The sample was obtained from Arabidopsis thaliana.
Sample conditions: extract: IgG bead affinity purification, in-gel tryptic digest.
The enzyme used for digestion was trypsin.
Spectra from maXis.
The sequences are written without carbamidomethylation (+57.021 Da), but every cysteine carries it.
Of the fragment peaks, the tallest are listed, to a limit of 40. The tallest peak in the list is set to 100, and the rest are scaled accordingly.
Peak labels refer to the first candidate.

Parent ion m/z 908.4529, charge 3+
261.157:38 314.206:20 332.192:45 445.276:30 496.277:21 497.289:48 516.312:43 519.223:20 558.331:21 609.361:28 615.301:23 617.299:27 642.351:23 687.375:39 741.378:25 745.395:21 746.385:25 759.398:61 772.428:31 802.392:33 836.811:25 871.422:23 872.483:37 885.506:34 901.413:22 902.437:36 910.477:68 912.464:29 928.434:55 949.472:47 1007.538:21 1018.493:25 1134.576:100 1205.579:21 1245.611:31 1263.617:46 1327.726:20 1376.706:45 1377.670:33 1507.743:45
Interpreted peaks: {"519.223": "b4", "617.299": "y10^2+", "642.351": "y5", "745.395": "b6", "871.422": "y7", "902.437": "p-18^3+", "1018.493": "y8"}
Putative peptide: NEQFLLDFELLQSQFNDPEQLR (probable)
PTMs: none
Calculated mass: 2722.3239 Da
Intensity explained: 13%
Residues whose order the peaks leave open: N1-F4, D7-Q12, S13-Q14, N16-D17, P18-R22